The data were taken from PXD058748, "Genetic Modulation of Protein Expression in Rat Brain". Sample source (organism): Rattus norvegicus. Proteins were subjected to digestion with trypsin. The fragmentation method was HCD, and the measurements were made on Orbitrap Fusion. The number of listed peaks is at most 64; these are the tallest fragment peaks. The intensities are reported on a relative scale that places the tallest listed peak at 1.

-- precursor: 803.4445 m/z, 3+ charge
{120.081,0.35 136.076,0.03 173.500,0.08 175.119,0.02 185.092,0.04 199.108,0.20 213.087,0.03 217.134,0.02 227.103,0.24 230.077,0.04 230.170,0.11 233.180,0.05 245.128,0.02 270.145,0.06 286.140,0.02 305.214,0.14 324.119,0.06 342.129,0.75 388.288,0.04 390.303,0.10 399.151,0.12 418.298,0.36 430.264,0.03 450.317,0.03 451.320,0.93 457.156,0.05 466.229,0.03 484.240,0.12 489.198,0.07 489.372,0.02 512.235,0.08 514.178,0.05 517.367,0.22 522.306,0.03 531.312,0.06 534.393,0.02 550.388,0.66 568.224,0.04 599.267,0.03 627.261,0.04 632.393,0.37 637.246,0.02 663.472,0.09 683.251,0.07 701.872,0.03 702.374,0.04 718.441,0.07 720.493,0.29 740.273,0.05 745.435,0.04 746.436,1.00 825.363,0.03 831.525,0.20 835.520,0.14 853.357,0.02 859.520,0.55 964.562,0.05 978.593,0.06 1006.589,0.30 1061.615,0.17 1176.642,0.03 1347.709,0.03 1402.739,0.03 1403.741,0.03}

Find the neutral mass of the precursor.
Result 2407.312 Da; calc: (m/z − 1.00728) × 3.

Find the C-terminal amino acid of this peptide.
K, lysine.

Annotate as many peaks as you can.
{"y1 +K(tmtpro)": 451.320, "y2 +V": 550.388, "y3 +L": 663.472, "y4 +G": 720.493, "y5 +D": 835.520, "y6 +E": 964.562, "y7 +P": 1061.615, "y7^2": 531.312, "y8 +D": 1176.642, "y10 +PE": 1402.739, "y10^2": 701.872, "b1 +(tmtpro)-L": 418.298, "b2 +V": 517.367, "b3 +D": 632.393, "b4 +N": 746.436, "b5 +I": 859.520, "b6 +F": 1006.589, "b9 +PED": 1347.709, "y7-18^2": 522.306, "a1": 390.303, "a2": 489.372, "a4": 718.441, "a5": 831.525, "a6": 978.593, "internal DP-28": 185.092, "internal PE-28": 199.108, "internal DP": 213.087, "internal FP-28": 217.134, "internal PE": 227.103, "internal DN": 230.077, "internal FP": 245.128, "internal DGL": 286.140, "internal PED-18": 324.119, "internal PED": 342.129, "internal PEDG": 399.151, "internal DPED": 457.156, "internal FPED": 489.198, "internal PEDGL": 512.235, "internal PEDPE": 568.224, "internal PEDPED": 683.251, "immonium F": 120.081, "tag ion": 305.214, "y10^2 M+1": 702.374, "y10 M+1": 1403.741}

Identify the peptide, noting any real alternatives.
(tmtpro)-LVDNIFPEDPEDGLVK(tmtpro) [near certain]

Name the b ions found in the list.
b1, b2, b3, b4, b5, b6 and b9.

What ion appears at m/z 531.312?
The signal at m/z 531.312 corresponds to y7^2, namely the last 7 residues (PEDGLVK), charge 2+.

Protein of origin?
EFR3 homolog B (Efr3b, A0A8I5ZM57), residues 18 to 33.